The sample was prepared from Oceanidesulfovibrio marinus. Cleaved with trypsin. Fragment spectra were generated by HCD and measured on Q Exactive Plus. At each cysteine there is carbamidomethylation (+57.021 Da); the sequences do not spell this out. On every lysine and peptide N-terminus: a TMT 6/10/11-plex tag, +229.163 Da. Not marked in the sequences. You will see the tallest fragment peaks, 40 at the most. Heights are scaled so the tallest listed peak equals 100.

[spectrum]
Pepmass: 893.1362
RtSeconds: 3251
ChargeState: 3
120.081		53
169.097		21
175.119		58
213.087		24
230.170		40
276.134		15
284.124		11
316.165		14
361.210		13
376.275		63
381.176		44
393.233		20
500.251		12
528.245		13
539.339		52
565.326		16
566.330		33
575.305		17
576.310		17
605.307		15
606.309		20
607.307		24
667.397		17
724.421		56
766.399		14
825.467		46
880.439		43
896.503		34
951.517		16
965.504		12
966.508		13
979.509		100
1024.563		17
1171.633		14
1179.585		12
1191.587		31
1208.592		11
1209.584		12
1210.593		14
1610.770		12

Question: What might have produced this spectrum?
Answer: YPFENVPDPAFFQATGQYK
Chance of being right: 90%

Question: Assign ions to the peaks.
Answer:
376.275 y1 +K
539.339 y2 +Y
667.397 y3 +Q
724.421 y4 +G
825.467 y5 +T
896.503 y6 +A
1024.563 y7 +Q
1171.633 y8 +F
393.233 b1 +Y
766.399 b4 +PFE
880.439 b5 +N
979.509 b6 +V
1191.587 b8 +PD
951.517 a6
169.097 internal PA
213.087 internal PD
276.134 internal FQ
284.124 internal DPA
316.165 internal PAF
381.176 internal PDPA
528.245 internal PDPAF
120.081 immonium F
230.170 tag ion